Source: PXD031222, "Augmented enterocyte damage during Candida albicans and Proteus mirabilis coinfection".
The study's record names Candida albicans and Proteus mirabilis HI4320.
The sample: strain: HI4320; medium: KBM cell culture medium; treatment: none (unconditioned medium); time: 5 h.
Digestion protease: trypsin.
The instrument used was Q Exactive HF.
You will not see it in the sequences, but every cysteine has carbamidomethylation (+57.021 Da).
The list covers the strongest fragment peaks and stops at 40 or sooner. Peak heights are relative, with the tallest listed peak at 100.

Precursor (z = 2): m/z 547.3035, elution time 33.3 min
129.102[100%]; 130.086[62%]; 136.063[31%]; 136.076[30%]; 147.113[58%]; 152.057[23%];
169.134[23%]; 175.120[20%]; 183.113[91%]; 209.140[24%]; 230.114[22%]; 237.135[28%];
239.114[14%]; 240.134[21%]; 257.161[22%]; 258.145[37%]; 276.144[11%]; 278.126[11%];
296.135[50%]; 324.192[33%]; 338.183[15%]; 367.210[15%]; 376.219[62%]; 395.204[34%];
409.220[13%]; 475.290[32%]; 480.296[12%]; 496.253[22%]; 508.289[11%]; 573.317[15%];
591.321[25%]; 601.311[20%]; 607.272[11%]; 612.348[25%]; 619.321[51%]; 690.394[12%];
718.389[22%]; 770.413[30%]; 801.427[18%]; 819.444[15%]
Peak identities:
y1-H2O+: 129.10
y1-NH3+: 130.09
y1+: 147.11
a2+: 183.11
HV-CO internal: 209.14
TQ internal: 230.11
HV internal: 237.14
TH internal: 239.11
y2-H2O+: 257.16
y2-NH3+: 258.15
GTH-H2O internal: 278.13
GTH internal: 296.14
b3+: 324.19
THV internal: 338.18
y3+: 376.22
GTHV internal: 395.20
LGTH internal: 409.22
y4+: 475.29
b6-H2O+: 601.31
y5+: 612.35
b6+: 619.32
a7+: 690.39
b7+: 718.39
y7+: 770.41
b8-H2O+: 801.43
b8+: 819.44
Putative peptide: [Gln->pyro-Glu]-QVLGTHVTQK
Probability: 99%
PTMs: cyclisation to pyroglutamate on the N-terminus; Mass error: -0.3 ppm; Backbone bonds with an ion: 6 of 9; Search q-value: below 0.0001; Protein match: Alanine--tRNA ligase (alaS, B4EUV7); Protein's organism: Proteus mirabilis; Observed mass: 1092.592 Da; Order taken from the database: Q1-L3, G4-T5